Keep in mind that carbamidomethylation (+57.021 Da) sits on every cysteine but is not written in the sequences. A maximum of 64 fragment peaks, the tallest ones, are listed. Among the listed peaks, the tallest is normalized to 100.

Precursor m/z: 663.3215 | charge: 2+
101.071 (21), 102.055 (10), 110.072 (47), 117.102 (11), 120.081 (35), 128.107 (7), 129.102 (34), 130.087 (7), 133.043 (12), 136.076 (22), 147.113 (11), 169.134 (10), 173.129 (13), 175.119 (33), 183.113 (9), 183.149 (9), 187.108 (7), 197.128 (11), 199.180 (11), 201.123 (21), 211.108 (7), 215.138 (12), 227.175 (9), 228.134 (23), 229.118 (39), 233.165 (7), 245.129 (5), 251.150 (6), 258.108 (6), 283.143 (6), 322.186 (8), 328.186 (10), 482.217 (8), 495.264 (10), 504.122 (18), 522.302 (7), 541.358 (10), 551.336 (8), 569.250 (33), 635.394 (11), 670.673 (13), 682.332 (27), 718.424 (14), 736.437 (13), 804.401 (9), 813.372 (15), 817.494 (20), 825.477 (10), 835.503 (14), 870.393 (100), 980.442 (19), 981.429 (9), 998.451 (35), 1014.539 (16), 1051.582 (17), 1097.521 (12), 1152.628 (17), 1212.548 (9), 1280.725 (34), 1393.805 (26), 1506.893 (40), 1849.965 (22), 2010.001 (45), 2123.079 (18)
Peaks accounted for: y1 +R = 175.12, y2 +F = 322.19, y3 +C = 482.22, y4 +S = 569.25, y5 +I = 682.33, y6 +M = 813.37, y7 +G = 870.39, y8 +Q = 998.45, y9 +V = 1097.52, y10 +D = 1212.55, b2 +ID = 229.12, b3 +V = 328.19, y8-18 = 980.44, y8-17 = 981.43, b2-18 = 211.11, a2 = 201.12, immonium Q = 101.07, immonium F = 120.08, immonium C(cam) = 133.04
Proposed sequence: IDVQGMISCFR
ID confidence: very strong
Mods: only the fixed ones | Chemical formula: C56H92N16O17S2 | Precursor error: +1.3 ppm | Matched intensity: 40% | Backbone bonds with an ion: 10 of 10 | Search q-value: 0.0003 | Precursor neutral mass: 1324.628 Da | Residues the ladder does not order: none

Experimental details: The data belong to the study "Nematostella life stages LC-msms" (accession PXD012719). Organism of origin: Nematostella vectensis. Peptides were generated by digestion with trypsin. MS/MS acquired on Q Exactive. Where isotope peaks gave a fragment's charge, it was converted to its singly charged m/z.